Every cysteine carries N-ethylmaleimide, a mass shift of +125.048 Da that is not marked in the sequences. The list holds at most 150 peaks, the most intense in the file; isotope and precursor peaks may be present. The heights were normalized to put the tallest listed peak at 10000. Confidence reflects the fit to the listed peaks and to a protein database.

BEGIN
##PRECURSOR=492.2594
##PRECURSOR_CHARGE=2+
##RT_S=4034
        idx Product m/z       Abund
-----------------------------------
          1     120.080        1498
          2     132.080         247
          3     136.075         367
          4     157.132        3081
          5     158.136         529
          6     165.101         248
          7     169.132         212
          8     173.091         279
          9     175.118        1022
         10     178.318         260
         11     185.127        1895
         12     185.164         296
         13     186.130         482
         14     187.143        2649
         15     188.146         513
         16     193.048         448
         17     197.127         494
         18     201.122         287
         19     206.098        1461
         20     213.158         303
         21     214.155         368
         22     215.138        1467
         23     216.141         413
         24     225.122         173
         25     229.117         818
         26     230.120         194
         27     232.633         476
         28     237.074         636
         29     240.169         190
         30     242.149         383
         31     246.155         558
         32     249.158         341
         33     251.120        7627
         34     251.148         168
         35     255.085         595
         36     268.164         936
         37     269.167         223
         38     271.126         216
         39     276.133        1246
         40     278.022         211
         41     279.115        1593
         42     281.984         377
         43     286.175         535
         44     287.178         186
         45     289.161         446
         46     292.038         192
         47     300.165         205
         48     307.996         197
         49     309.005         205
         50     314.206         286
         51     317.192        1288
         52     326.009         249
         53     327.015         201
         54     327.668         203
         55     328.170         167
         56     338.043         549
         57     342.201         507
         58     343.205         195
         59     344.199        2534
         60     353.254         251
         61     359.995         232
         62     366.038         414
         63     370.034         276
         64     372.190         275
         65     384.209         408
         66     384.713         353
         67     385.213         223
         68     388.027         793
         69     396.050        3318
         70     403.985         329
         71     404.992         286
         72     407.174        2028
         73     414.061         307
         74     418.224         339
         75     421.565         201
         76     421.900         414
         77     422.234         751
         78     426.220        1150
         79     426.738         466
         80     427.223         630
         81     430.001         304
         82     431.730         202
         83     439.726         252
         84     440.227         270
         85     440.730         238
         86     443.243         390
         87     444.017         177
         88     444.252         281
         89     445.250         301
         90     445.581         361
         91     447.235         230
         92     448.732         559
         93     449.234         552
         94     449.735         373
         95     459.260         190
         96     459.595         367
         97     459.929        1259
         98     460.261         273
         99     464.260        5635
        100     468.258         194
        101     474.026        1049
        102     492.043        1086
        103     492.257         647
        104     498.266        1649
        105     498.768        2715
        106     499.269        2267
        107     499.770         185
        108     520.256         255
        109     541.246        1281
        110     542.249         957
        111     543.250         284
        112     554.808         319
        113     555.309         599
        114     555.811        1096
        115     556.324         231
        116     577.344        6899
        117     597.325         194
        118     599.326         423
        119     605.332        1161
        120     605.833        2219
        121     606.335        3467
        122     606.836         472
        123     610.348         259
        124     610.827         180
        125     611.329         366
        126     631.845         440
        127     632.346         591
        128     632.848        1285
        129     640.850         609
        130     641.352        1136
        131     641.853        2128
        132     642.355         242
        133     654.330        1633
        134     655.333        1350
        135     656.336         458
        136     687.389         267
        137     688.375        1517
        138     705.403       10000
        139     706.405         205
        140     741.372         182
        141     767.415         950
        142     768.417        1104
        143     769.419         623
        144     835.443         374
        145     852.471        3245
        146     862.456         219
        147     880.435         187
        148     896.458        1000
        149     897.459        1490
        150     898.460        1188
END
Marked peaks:
m/z 175.12: y1
m/z 246.16: y2
m/z 317.19: y3
m/z 464.26: y4
m/z 232.63: y4²⁺
m/z 577.34: y5
m/z 705.40: y6
m/z 852.47: y7
m/z 426.74: y7²⁺
m/z 279.12: b2
m/z 407.17: b3
m/z 520.26: b4
m/z 300.17: y3-NH3
m/z 447.24: y4-NH3
m/z 688.38: y6-NH3
m/z 835.44: y7-NH3
m/z 418.22: y7-NH3²⁺
m/z 251.12: a2
m/z 492.26: p²⁺
m/z 120.08: F immonium
m/z 706.41: y6+i
Potential peptides:
1. MFQIFAAR	almost certain
Mods: none; Theoretical neutral mass: 982.5059 Da; Error: -1.6 ppm; Explained intensity: 35%; Bond coverage: 7 of 7; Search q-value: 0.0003; Measured neutral mass: 982.504 Da; Order taken from the database: none

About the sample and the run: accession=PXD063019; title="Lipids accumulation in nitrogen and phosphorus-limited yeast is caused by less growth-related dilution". The study covers Yarrowia lipolytica and Rhodotorula toruloides. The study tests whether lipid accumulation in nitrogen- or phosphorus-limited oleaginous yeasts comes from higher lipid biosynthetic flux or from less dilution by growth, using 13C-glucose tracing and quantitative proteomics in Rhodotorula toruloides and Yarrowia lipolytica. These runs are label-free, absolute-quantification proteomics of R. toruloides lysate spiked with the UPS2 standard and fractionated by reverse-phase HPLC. The sample: strain: IFO0880; material: cells; method: label-free data-dependent acquisition, Orbitrap Fusion Lumos. The digestion used trypsin. The experiment used HCD for fragmentation.